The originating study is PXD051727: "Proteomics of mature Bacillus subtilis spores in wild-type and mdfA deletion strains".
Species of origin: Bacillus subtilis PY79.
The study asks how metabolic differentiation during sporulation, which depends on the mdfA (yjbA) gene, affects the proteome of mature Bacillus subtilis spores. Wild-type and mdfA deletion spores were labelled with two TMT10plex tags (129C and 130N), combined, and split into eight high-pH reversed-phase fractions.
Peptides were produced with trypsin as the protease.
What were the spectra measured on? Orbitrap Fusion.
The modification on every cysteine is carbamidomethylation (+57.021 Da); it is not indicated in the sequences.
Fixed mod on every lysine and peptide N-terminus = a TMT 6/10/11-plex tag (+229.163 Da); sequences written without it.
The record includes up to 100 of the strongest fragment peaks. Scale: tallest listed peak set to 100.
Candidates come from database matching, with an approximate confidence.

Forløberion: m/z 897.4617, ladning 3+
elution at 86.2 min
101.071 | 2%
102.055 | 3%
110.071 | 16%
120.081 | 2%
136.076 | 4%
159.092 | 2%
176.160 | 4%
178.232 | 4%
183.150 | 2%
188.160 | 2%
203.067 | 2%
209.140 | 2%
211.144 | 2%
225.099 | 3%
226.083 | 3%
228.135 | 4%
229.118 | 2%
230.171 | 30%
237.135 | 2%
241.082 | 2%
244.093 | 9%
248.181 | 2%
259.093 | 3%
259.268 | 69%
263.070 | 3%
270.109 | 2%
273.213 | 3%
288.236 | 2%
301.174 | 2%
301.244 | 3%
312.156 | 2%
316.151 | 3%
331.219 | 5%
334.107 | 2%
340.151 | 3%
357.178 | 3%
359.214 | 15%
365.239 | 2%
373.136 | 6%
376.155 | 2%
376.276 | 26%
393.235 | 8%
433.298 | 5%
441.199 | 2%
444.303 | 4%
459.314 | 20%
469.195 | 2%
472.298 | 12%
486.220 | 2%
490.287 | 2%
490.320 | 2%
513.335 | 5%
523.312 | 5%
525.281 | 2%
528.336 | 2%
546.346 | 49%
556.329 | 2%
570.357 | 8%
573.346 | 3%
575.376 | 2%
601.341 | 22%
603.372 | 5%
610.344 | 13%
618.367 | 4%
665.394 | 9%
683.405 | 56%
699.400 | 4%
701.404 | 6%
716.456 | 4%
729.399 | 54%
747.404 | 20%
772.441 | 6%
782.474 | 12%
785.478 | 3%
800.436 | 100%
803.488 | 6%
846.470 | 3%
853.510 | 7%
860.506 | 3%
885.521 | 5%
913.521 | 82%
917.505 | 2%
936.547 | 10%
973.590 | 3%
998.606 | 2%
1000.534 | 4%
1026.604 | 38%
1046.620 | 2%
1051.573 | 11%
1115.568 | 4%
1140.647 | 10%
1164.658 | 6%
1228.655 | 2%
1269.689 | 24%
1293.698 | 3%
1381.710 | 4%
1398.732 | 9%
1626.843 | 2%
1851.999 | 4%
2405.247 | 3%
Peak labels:
800.436: b5
913.521: b6
683.405: y4-CH4SO
729.399: b4
546.346: y3-CH4SO
1026.604: b7
230.171: intact tag
376.276: y1
1269.689: b9
601.341: b3
459.314: y2-CH4SO
747.404: y4
110.071: immonium H
359.214: b1
610.344: y3
472.298: b2
782.474: y5-CH4SO
1140.647: b8
244.093: int. NE
1398.732: b10
853.510: y6-CH4SO
701.404: a4
772.441: a5
373.136: int. NEE
331.219: a1
523.312: y2
885.521: a6
1115.568: y8-CH4SO
1381.710: b10-NH3
444.303: a2
228.135: int. LN
263.070: int. DM(+15.99)
846.470: y5
357.178: int. LNE
225.099: int. HS
573.346: a3
226.083: int. NE-H2O
102.055: immonium E
259.093: int. EE
486.220: int. LNEE
237.135: int. VH
1626.843: b12
229.118: int. ID
334.107: int. DM(+15.99)A
917.505: y6
209.140: int. VH-CO
1228.655: y9-CH4SO
101.071: immonium Q
998.606: a7
376.155: int. IDM(+15.99)
241.082: int. EE-H2O
Suggested sequence: EIEQALLNEEIDM(+15.99)AVHSM(+15.99)K (almost certain, 99%)
Calculated mass: 2689.3708 Da; Precursor neutral mass: 2689.363 Da; Stretches of unproven order: I11-D12
Probable second peptide in the scan: YPIISIEDGLDENDWEGHK (3+), giving b2 490.287, y2 513.335, y3 570.357, b3 603.372, y4 699.400, b4 716.456, b5 803.488